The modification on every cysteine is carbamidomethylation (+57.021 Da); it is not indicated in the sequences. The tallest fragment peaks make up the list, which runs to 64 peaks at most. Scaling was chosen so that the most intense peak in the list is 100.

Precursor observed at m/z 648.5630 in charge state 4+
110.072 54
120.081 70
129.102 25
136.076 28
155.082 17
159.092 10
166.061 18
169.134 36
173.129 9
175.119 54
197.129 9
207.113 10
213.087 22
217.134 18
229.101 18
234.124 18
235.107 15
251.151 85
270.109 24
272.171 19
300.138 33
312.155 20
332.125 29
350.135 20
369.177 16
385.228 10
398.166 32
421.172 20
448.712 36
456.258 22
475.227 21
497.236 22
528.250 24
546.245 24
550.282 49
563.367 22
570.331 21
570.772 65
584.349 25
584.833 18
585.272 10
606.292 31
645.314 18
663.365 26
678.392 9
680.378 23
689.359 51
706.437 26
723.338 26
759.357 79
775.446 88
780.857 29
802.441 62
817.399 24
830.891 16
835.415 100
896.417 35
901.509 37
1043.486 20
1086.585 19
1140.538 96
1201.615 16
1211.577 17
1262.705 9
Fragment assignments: 835.42 is b8, 1140.54 is y9, 251.15 is b2, 759.36 is y6, 120.08 is immonium F, 570.77 is y9++, 175.12 is y1, 110.07 is immonium H, 550.28 is b5, 169.13 is internal-PV-CO, 448.71 is y7++, 896.42 is y7, 300.14 is internal-PMA, 606.29 is y10++, 332.13 is internal-DSF-H2O, 780.86 is y13++, 663.37 is b6, 723.34 is y12++, 546.25 is y4, 270.11 is internal-DGP, 528.25 is internal-PMAID, 817.40 is b8-H2O, 312.16 is internal-PVD, 421.17 is internal-DSFA, 350.14 is internal-DSF, 1043.49 is y8, 272.17 is y2, 229.10 is internal-PM, 645.31 is y5, 1211.58 is y10, 155.08 is internal-GP, 369.18 is internal-DGPV, 235.11 is internal-SF, 585.27 is internal-PMAIDG, 207.11 is internal-SF-CO, 197.13 is internal-PV
Candidate: LHPMAIDGPVDSFAPFHNVNCPR - almost certain, 99%
Mods: only the fixed ones; Chemical formula: C115H171N33O32S2; Theoretical neutral mass: 2590.2209 Da; Precursor mass error: +0.8 ppm; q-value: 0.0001; Protein: Cleavage and polyadenylation specificity factor subunit 1 (CPSF1, Q10570); Residues: 963-985; Order taken from the database: L1-H2, P3-A5, D7-G8, P9-V10, S12-F13, N20-C21
Probable co-eluting peptide: RGIEKPPFELPDFIKR [z=3] - 456.26 is b4, 563.37 is y4, 584.35 is b5, 678.39 is y5, 775.45 is y6

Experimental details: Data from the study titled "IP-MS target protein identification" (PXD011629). Experimental condition: material: SDS-PAGE gel band of immunoprecipitate; treatment: immunoprecipitation with monoclonal antibody; extract: antibody pull-down, in-gel digest. Proteolytic enzyme: trypsin. The fragments were produced by HCD.